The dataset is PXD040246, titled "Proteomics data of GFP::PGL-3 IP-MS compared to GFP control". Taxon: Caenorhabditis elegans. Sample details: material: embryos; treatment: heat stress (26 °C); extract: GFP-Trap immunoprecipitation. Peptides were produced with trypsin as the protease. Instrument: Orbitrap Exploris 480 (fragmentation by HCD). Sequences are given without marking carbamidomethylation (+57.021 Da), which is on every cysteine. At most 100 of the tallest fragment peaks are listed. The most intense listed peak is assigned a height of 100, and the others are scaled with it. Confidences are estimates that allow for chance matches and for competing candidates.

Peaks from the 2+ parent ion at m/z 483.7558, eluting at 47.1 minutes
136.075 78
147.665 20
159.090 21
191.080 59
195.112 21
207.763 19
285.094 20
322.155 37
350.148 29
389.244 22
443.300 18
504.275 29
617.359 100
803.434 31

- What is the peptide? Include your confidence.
  YWLDLTR (firm, 99%)

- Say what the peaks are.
  y5 = 617.359; Y immonium = 136.075; a2 = 322.155; y6 = 803.434; b2 = 350.148; y4 = 504.275; y3 = 389.244; W immonium = 159.090

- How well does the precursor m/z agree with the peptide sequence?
  Calculation gives m/z 483.7558, hence an error of 0.0 ppm.